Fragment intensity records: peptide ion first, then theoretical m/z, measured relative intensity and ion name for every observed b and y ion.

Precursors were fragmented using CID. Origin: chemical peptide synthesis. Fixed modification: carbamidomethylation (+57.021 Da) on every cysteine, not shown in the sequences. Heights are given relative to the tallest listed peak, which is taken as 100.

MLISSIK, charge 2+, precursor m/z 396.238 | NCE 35
#1 m/z: 217.634; abundance: 51.0; assignment: y(4)++
#2 m/z: 245.132; abundance: 35.0; assignment: b(2)
#3 m/z: 347.229; abundance: 1.0; assignment: y(3)
#4 m/z: 358.216; abundance: 4.0; assignment: b(3)
#5 m/z: 434.261; abundance: 14.0; assignment: y(4)
#6 m/z: 547.345; abundance: 100.0; assignment: y(5)
#7 m/z: 660.429; abundance: 24.0; assignment: y(6)

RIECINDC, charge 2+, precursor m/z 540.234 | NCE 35
#1 m/z: 179.048; abundance: 26.0; assignment: y(1)
#2 m/z: 270.192; abundance: 7.0; assignment: b(2)
#3 m/z: 294.075; abundance: 45.0; assignment: y(2)
#4 m/z: 336.679; abundance: 1.0; assignment: b(5)++
#5 m/z: 399.235; abundance: 41.0; assignment: b(3)
#6 m/z: 408.118; abundance: 71.0; assignment: y(3)
#7 m/z: 451.213; abundance: 23.0; assignment: b(7)++
#8 m/z: 521.202; abundance: 18.0; assignment: y(4)
#9 m/z: 559.266; abundance: 23.0; assignment: b(4)
#10 m/z: 672.350; abundance: 100.0; assignment: b(5)
#11 m/z: 681.233; abundance: 23.0; assignment: y(5)
#12 m/z: 786.393; abundance: 73.0; assignment: b(6)
#13 m/z: 810.276; abundance: 5.0; assignment: y(6)
#14 m/z: 901.420; abundance: 67.0; assignment: b(7)

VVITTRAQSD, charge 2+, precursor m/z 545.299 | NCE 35
#1 m/z: 199.144; abundance: 31.2; assignment: b(2)
#2 m/z: 221.077; abundance: 21.9; assignment: y(2)
#3 m/z: 288.640; abundance: 3.1; assignment: y(5)++
#4 m/z: 312.228; abundance: 28.1; assignment: b(3)
#5 m/z: 335.716; abundance: 3.1; assignment: b(6)++
#6 m/z: 339.164; abundance: 9.4; assignment: y(6)++
#7 m/z: 349.135; abundance: 9.4; assignment: y(3)
#8 m/z: 371.235; abundance: 15.6; assignment: b(7)++
#9 m/z: 413.276; abundance: 75.0; assignment: b(4)
#10 m/z: 420.173; abundance: 15.6; assignment: y(4)
#11 m/z: 435.264; abundance: 12.5; assignment: b(8)++
#12 m/z: 446.230; abundance: 59.4; assignment: y(8)++
#13 m/z: 478.780; abundance: 100.0; assignment: b(9)++
#14 m/z: 495.764; abundance: 34.4; assignment: y(9)++
#15 m/z: 514.324; abundance: 34.4; assignment: b(5)
#16 m/z: 576.274; abundance: 12.5; assignment: y(5)
#17 m/z: 670.425; abundance: 21.9; assignment: b(6)
#18 m/z: 677.321; abundance: 18.8; assignment: y(6)
#19 m/z: 741.462; abundance: 15.6; assignment: b(7)
#20 m/z: 778.369; abundance: 84.4; assignment: y(7)
#21 m/z: 869.520; abundance: 56.2; assignment: b(8)
#22 m/z: 891.453; abundance: 78.1; assignment: y(8)
#23 m/z: 956.552; abundance: 12.5; assignment: b(9)
#24 m/z: 990.521; abundance: 3.1; assignment: y(9)

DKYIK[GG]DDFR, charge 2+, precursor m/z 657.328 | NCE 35
#1 m/z: 244.129; abundance: 6.0; assignment: b(2)
#2 m/z: 322.187; abundance: 100.0; assignment: y(2)
#3 m/z: 407.193; abundance: 12.0; assignment: b(3)
#4 m/z: 437.214; abundance: 12.0; assignment: y(3)
#5 m/z: 520.277; abundance: 11.0; assignment: b(4)
#6 m/z: 535.767; abundance: 7.0; assignment: y(7)++
#7 m/z: 552.241; abundance: 13.0; assignment: y(4)
#8 m/z: 599.814; abundance: 27.0; assignment: y(8)++
#9 m/z: 762.414; abundance: 10.0; assignment: b(5)
#10 m/z: 794.379; abundance: 35.0; assignment: y(5)
#11 m/z: 877.441; abundance: 16.0; assignment: b(6)
#12 m/z: 907.463; abundance: 35.0; assignment: y(6)
#13 m/z: 992.468; abundance: 75.0; assignment: b(7)
#14 m/z: 1070.526; abundance: 40.0; assignment: y(7)
#15 m/z: 1139.537; abundance: 2.0; assignment: b(8)

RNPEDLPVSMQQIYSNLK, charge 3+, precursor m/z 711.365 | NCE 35
#1 m/z: 249.127; abundance: 1.0; assignment: b(4)++
#2 m/z: 260.197; abundance: 6.0; assignment: y(2)
#3 m/z: 363.182; abundance: 1.0; assignment: b(6)++
#4 m/z: 368.204; abundance: 1.0; assignment: b(3)
#5 m/z: 369.213; abundance: 1.0; assignment: y(6)++
#6 m/z: 374.240; abundance: 21.0; assignment: y(3)
#7 m/z: 411.709; abundance: 20.0; assignment: b(7)++
#8 m/z: 433.243; abundance: 4.0; assignment: y(7)++
#9 m/z: 461.272; abundance: 69.0; assignment: y(4)
#10 m/z: 497.247; abundance: 15.0; assignment: b(4)
#11 m/z: 504.759; abundance: 14.0; assignment: b(9)++
#12 m/z: 562.792; abundance: 8.0; assignment: y(9)++
#13 m/z: 570.279; abundance: 12.0; assignment: b(10)++
#14 m/z: 606.308; abundance: 28.0; assignment: y(10)++
#15 m/z: 612.274; abundance: 13.0; assignment: b(5)
#16 m/z: 624.335; abundance: 73.0; assignment: y(5)
#17 m/z: 634.309; abundance: 33.0; assignment: b(11)++
#18 m/z: 655.842; abundance: 5.0; assignment: y(11)++
#19 m/z: 698.338; abundance: 73.0; assignment: b(12)++
#20 m/z: 704.369; abundance: 20.0; assignment: y(12)++
#21 m/z: 725.358; abundance: 39.0; assignment: b(6)
#22 m/z: 737.419; abundance: 32.0; assignment: y(6)
#23 m/z: 754.880; abundance: 99.0; assignment: b(13)++
#24 m/z: 760.911; abundance: 6.0; assignment: y(13)++
#25 m/z: 818.424; abundance: 4.0; assignment: y(14)++
#26 m/z: 822.410; abundance: 10.0; assignment: b(7)
#27 m/z: 836.412; abundance: 100.0; assignment: b(14)++
#28 m/z: 865.478; abundance: 39.0; assignment: y(7)
#29 m/z: 879.928; abundance: 28.0; assignment: b(15)++
#30 m/z: 882.945; abundance: 5.0; assignment: y(15)++
#31 m/z: 921.479; abundance: 29.0; assignment: b(8)
#32 m/z: 931.472; abundance: 4.0; assignment: y(16)++
#33 m/z: 936.949; abundance: 43.0; assignment: b(16)++
#34 m/z: 988.493; abundance: 10.0; assignment: y(17)++
#35 m/z: 993.536; abundance: 82.0; assignment: y(8)
#36 m/z: 1008.511; abundance: 12.0; assignment: b(9)
#37 m/z: 1124.577; abundance: 5.0; assignment: y(9)
#38 m/z: 1139.551; abundance: 6.0; assignment: b(10)
#39 m/z: 1211.609; abundance: 12.0; assignment: y(10)
#40 m/z: 1267.610; abundance: 3.0; assignment: b(11)
#41 m/z: 1310.677; abundance: 3.0; assignment: y(11)

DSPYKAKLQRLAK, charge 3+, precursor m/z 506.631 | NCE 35
#1 m/z: 203.066; abundance: 3.8; assignment: b(2)
#2 m/z: 364.742; abundance: 7.5; assignment: y(6)++
#3 m/z: 428.790; abundance: 2.5; assignment: y(7)++
#4 m/z: 452.250; abundance: 2.5; assignment: b(8)++
#5 m/z: 464.309; abundance: 17.5; assignment: y(8)++
#6 m/z: 528.356; abundance: 10.0; assignment: y(9)++
#7 m/z: 594.330; abundance: 12.5; assignment: b(10)++
#8 m/z: 609.888; abundance: 15.0; assignment: y(10)++
#9 m/z: 615.394; abundance: 3.8; assignment: y(5)
#10 m/z: 650.872; abundance: 7.5; assignment: b(11)++
#11 m/z: 658.414; abundance: 100.0; assignment: y(11)++
#12 m/z: 662.314; abundance: 2.5; assignment: b(6)
#13 m/z: 686.391; abundance: 21.3; assignment: b(12)++
#14 m/z: 728.478; abundance: 2.5; assignment: y(6)
#15 m/z: 790.409; abundance: 1.3; assignment: b(7)

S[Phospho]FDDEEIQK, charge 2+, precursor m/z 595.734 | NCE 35
#1 m/z: 259.153; abundance: 6.0; assignment: y(4)++
#2 m/z: 275.171; abundance: 59.0; assignment: y(2)
#3 m/z: 315.074; abundance: 34.0; assignment: b(2)
#4 m/z: 323.674; abundance: 1.0; assignment: y(5)++
#5 m/z: 381.187; abundance: 5.0; assignment: y(6)++
#6 m/z: 388.255; abundance: 52.0; assignment: y(3)
#7 m/z: 430.101; abundance: 22.0; assignment: b(3)
#8 m/z: 438.701; abundance: 6.0; assignment: y(7)++
#9 m/z: 512.235; abundance: 7.0; assignment: y(8)++
#10 m/z: 517.298; abundance: 93.0; assignment: y(4)
#11 m/z: 545.128; abundance: 20.0; assignment: b(4)
#12 m/z: 646.341; abundance: 40.0; assignment: y(5)
#13 m/z: 674.171; abundance: 31.0; assignment: b(5)
#14 m/z: 761.368; abundance: 74.0; assignment: y(6)
#15 m/z: 803.213; abundance: 11.0; assignment: b(6)
#16 m/z: 876.395; abundance: 100.0; assignment: y(7)
#17 m/z: 916.297; abundance: 23.0; assignment: b(7)
#18 m/z: 1023.463; abundance: 1.0; assignment: y(8)
#19 m/z: 1044.356; abundance: 50.0; assignment: b(8)

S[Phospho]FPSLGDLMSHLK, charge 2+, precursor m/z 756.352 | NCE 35
#1 m/z: 260.197; abundance: 4.0; assignment: y(2)
#2 m/z: 397.256; abundance: 2.0; assignment: y(3)
#3 m/z: 412.127; abundance: 1.0; assignment: b(3)
#4 m/z: 450.734; abundance: 2.0; assignment: y(8)++
#5 m/z: 484.288; abundance: 7.0; assignment: y(4)
#6 m/z: 550.792; abundance: 2.0; assignment: y(10)++
#7 m/z: 599.318; abundance: 100.0; assignment: y(11)++
#8 m/z: 615.328; abundance: 4.0; assignment: y(5)
#9 m/z: 626.757; abundance: 2.0; assignment: b(11)++
#10 m/z: 669.264; abundance: 4.0; assignment: b(6)
#11 m/z: 672.853; abundance: 25.0; assignment: y(12)++
#12 m/z: 683.299; abundance: 3.0; assignment: b(12)++
#13 m/z: 728.412; abundance: 40.0; assignment: y(6)
#14 m/z: 784.291; abundance: 2.0; assignment: b(7)
#15 m/z: 843.439; abundance: 5.0; assignment: y(7)
#16 m/z: 897.375; abundance: 1.0; assignment: b(8)
#17 m/z: 900.461; abundance: 20.0; assignment: y(8)
#18 m/z: 1013.545; abundance: 7.0; assignment: y(9)
#19 m/z: 1028.416; abundance: 1.0; assignment: b(9)
#20 m/z: 1100.577; abundance: 9.0; assignment: y(10)
#21 m/z: 1197.630; abundance: 3.0; assignment: y(11)
#22 m/z: 1252.507; abundance: 2.0; assignment: b(11)
#23 m/z: 1365.591; abundance: 2.0; assignment: b(12)

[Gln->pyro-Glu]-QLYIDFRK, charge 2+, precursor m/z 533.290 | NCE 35
#1 m/z: 225.123; abundance: 1.0; assignment: b(2)
#2 m/z: 303.214; abundance: 6.0; assignment: y(2)
#3 m/z: 339.700; abundance: 12.0; assignment: y(5)++
#4 m/z: 388.187; abundance: 24.0; assignment: b(3)
#5 m/z: 421.232; abundance: 37.0; assignment: y(6)++
#6 m/z: 450.282; abundance: 83.0; assignment: y(3)
#7 m/z: 501.271; abundance: 9.0; assignment: b(4)
#8 m/z: 565.309; abundance: 100.0; assignment: y(4)
#9 m/z: 616.298; abundance: 8.0; assignment: b(5)
#10 m/z: 678.393; abundance: 30.0; assignment: y(5)
#11 m/z: 841.457; abundance: 4.0; assignment: y(6)
#12 m/z: 919.467; abundance: 9.0; assignment: b(7)

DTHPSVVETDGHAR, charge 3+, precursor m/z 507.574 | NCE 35
#1 m/z: 175.119; abundance: 2.0; assignment: y(1)
#2 m/z: 192.111; abundance: 2.0; assignment: y(3)++
#3 m/z: 217.082; abundance: 3.0; assignment: b(2)
#4 m/z: 220.622; abundance: 9.0; assignment: y(4)++
#5 m/z: 246.156; abundance: 7.0; assignment: y(2)
#6 m/z: 278.135; abundance: 4.0; assignment: y(5)++
#7 m/z: 319.151; abundance: 1.0; assignment: b(6)++
#8 m/z: 328.659; abundance: 22.0; assignment: y(6)++
#9 m/z: 354.141; abundance: 21.0; assignment: b(3)
#10 m/z: 368.685; abundance: 3.0; assignment: b(7)++
#11 m/z: 383.215; abundance: 9.0; assignment: y(3)
#12 m/z: 393.180; abundance: 7.0; assignment: y(7)++
#13 m/z: 433.206; abundance: 7.0; assignment: b(8)++
#14 m/z: 440.236; abundance: 25.0; assignment: y(4)
#15 m/z: 442.715; abundance: 3.0; assignment: y(8)++
#16 m/z: 483.730; abundance: 2.0; assignment: b(9)++
#17 m/z: 492.249; abundance: 3.0; assignment: y(9)++
#18 m/z: 535.765; abundance: 6.0; assignment: y(10)++
#19 m/z: 538.226; abundance: 1.0; assignment: b(5)
#20 m/z: 541.243; abundance: 1.0; assignment: b(10)++
#21 m/z: 555.263; abundance: 21.0; assignment: y(5)
#22 m/z: 584.291; abundance: 100.0; assignment: y(11)++
#23 m/z: 637.294; abundance: 19.0; assignment: b(6)
#24 m/z: 638.284; abundance: 11.0; assignment: b(12)++
#25 m/z: 652.821; abundance: 15.0; assignment: y(12)++
#26 m/z: 656.311; abundance: 29.0; assignment: y(6)
#27 m/z: 673.802; abundance: 3.0; assignment: b(13)++
#28 m/z: 736.362; abundance: 18.0; assignment: b(7)
#29 m/z: 785.354; abundance: 16.0; assignment: y(7)
#30 m/z: 865.405; abundance: 13.0; assignment: b(8)
#31 m/z: 884.422; abundance: 6.0; assignment: y(8)
#32 m/z: 983.490; abundance: 2.0; assignment: y(9)
#33 m/z: 1070.522; abundance: 1.0; assignment: y(10)
#34 m/z: 1081.480; abundance: 2.0; assignment: b(10)

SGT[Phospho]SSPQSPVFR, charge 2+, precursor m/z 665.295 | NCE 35
#1 m/z: 322.187; abundance: 7.0; assignment: y(2)
#2 m/z: 326.075; abundance: 9.0; assignment: b(3)
#3 m/z: 367.203; abundance: 4.0; assignment: y(6)++
#4 m/z: 413.107; abundance: 2.0; assignment: b(4)
#5 m/z: 415.730; abundance: 6.0; assignment: y(7)++
#6 m/z: 421.256; abundance: 3.0; assignment: y(3)
#7 m/z: 459.246; abundance: 2.0; assignment: y(8)++
#8 m/z: 500.139; abundance: 14.0; assignment: b(5)
#9 m/z: 502.762; abundance: 2.0; assignment: y(9)++
#10 m/z: 518.309; abundance: 39.0; assignment: y(4)
#11 m/z: 593.269; abundance: 1.0; assignment: y(10)++
#12 m/z: 597.192; abundance: 2.0; assignment: b(6)
#13 m/z: 605.341; abundance: 23.0; assignment: y(5)
#14 m/z: 621.779; abundance: 2.0; assignment: y(11)++
#15 m/z: 725.250; abundance: 4.0; assignment: b(7)
#16 m/z: 733.399; abundance: 3.0; assignment: y(6)
#17 m/z: 812.282; abundance: 5.0; assignment: b(8)
#18 m/z: 830.452; abundance: 100.0; assignment: y(7)
#19 m/z: 917.484; abundance: 15.0; assignment: y(8)
#20 m/z: 1004.516; abundance: 7.0; assignment: y(9)
#21 m/z: 1008.403; abundance: 3.0; assignment: b(10)
#22 m/z: 1155.472; abundance: 2.0; assignment: b(11)

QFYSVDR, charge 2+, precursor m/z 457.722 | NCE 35
#1 m/z: 175.119; abundance: 15.0; assignment: y(1)
#2 m/z: 276.134; abundance: 11.0; assignment: b(2)
#3 m/z: 290.146; abundance: 93.0; assignment: y(2)
#4 m/z: 320.158; abundance: 46.0; assignment: y(5)++
#5 m/z: 389.214; abundance: 53.0; assignment: y(3)
#6 m/z: 393.693; abundance: 19.0; assignment: y(6)++
#7 m/z: 439.198; abundance: 22.0; assignment: b(3)
#8 m/z: 476.246; abundance: 100.0; assignment: y(4)
#9 m/z: 526.230; abundance: 2.0; assignment: b(4)
#10 m/z: 639.310; abundance: 43.0; assignment: y(5)
#11 m/z: 740.325; abundance: 2.0; assignment: b(6)
#12 m/z: 786.378; abundance: 2.0; assignment: y(6)

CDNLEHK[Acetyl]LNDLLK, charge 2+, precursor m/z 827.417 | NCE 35
#1 m/z: 260.197; abundance: 18.0; assignment: y(2)
#2 m/z: 276.065; abundance: 4.0; assignment: b(2)
#3 m/z: 358.221; abundance: 1.0; assignment: y(6)++
#4 m/z: 373.281; abundance: 33.0; assignment: y(3)
#5 m/z: 385.150; abundance: 1.0; assignment: b(6)++
#6 m/z: 390.108; abundance: 23.0; assignment: b(3)
#7 m/z: 443.274; abundance: 5.0; assignment: y(7)++
#8 m/z: 470.203; abundance: 9.0; assignment: b(7)++
#9 m/z: 488.308; abundance: 19.0; assignment: y(4)
#10 m/z: 503.192; abundance: 19.0; assignment: b(4)
#11 m/z: 526.745; abundance: 13.0; assignment: b(8)++
#12 m/z: 576.325; abundance: 4.0; assignment: y(9)++
#13 m/z: 583.767; abundance: 14.0; assignment: b(9)++
#14 m/z: 602.351; abundance: 28.0; assignment: y(5)
#15 m/z: 632.234; abundance: 31.0; assignment: b(5)
#16 m/z: 632.867; abundance: 14.0; assignment: y(10)++
#17 m/z: 641.280; abundance: 36.0; assignment: b(10)++
#18 m/z: 689.888; abundance: 100.0; assignment: y(11)++
#19 m/z: 697.822; abundance: 24.0; assignment: b(11)++
#20 m/z: 715.435; abundance: 36.0; assignment: y(6)
#21 m/z: 747.402; abundance: 19.0; assignment: y(12)++
#22 m/z: 754.364; abundance: 13.0; assignment: b(12)++
#23 m/z: 769.293; abundance: 41.0; assignment: b(6)
#24 m/z: 885.540; abundance: 39.0; assignment: y(7)
#25 m/z: 939.399; abundance: 27.0; assignment: b(7)
#26 m/z: 1022.599; abundance: 98.0; assignment: y(8)
#27 m/z: 1052.483; abundance: 29.0; assignment: b(8)
#28 m/z: 1151.642; abundance: 41.0; assignment: y(9)
#29 m/z: 1166.526; abundance: 13.0; assignment: b(9)
#30 m/z: 1264.726; abundance: 25.0; assignment: y(10)
#31 m/z: 1281.553; abundance: 46.0; assignment: b(10)
#32 m/z: 1378.769; abundance: 6.0; assignment: y(11)
#33 m/z: 1394.637; abundance: 36.0; assignment: b(11)
#34 m/z: 1493.796; abundance: 1.0; assignment: y(12)
#35 m/z: 1507.721; abundance: 31.0; assignment: b(12)

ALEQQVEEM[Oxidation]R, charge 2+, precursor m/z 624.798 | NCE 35
#1 m/z: 185.128; abundance: 5.0; assignment: b(2)
#2 m/z: 314.171; abundance: 8.0; assignment: b(3)
#3 m/z: 322.154; abundance: 17.0; assignment: y(2)
#4 m/z: 404.187; abundance: 3.0; assignment: y(6)++
#5 m/z: 442.230; abundance: 13.0; assignment: b(4)
#6 m/z: 451.197; abundance: 45.0; assignment: y(3)
#7 m/z: 468.216; abundance: 12.0; assignment: y(7)++
#8 m/z: 532.737; abundance: 30.0; assignment: y(8)++
#9 m/z: 570.288; abundance: 24.0; assignment: b(5)
#10 m/z: 580.240; abundance: 100.0; assignment: y(4)
#11 m/z: 589.280; abundance: 7.0; assignment: y(9)++
#12 m/z: 669.357; abundance: 37.0; assignment: b(6)
#13 m/z: 679.308; abundance: 52.0; assignment: y(5)
#14 m/z: 798.399; abundance: 22.0; assignment: b(7)
#15 m/z: 807.367; abundance: 39.0; assignment: y(6)
#16 m/z: 927.442; abundance: 12.0; assignment: b(8)
#17 m/z: 935.425; abundance: 33.0; assignment: y(7)
#18 m/z: 1064.468; abundance: 13.0; assignment: y(8)
#19 m/z: 1074.477; abundance: 8.0; assignment: b(9)